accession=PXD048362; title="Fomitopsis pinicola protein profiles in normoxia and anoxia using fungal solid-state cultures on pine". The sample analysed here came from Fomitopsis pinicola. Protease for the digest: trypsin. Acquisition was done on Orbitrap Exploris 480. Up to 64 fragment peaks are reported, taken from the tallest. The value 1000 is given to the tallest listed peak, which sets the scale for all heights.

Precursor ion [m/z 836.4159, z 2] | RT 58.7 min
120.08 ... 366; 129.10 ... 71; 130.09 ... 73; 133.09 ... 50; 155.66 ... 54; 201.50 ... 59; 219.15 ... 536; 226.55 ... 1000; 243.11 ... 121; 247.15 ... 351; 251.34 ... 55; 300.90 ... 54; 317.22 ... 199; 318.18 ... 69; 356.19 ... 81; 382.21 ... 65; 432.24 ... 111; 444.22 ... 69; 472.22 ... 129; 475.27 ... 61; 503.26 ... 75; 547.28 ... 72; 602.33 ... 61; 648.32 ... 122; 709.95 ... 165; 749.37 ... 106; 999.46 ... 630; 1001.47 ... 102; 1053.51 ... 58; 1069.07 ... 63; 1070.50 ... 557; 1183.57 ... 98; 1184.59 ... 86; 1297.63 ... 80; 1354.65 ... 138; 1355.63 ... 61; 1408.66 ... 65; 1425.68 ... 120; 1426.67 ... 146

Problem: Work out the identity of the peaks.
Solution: 120.08 immonium F | 129.10 y1-H2O | 130.09 y1-NH3 | 219.15 a2 | 243.11 internal AGN | 247.15 b2 | 317.22 y3 | 318.18 b3 | 356.19 internal AGNL | 432.24 y4 | 472.22 b5-NH3 | 547.28 y5 | 602.33 b6 | 648.32 y6 | 749.37 y7 | 999.46 y9 | 1070.50 y10 | 1183.57 y11 | 1297.63 y12 | 1354.65 y13 | 1355.63 b13 | 1408.66 y14-NH3 | 1425.68 y14 | 1426.67 y14 iso1

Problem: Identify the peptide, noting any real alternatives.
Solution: VFAGNLAYSTTDDGLK
Posterior probability: 99%

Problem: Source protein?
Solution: RNA-binding domain-containing protein (FOMPIDRAFT_1040339, S8FQL4, Fomitopsis schrenkii), residues 31 to 46.

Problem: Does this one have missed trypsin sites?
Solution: None present.

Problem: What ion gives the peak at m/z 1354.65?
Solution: m/z 1354.65 is identified as y13, representing the last 13 residues (GNLAYSTTDDGLK), charge 1+.

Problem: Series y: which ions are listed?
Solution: y3, y4, y5, y6, y7, y9, y10, y11, y12, y13 and y14.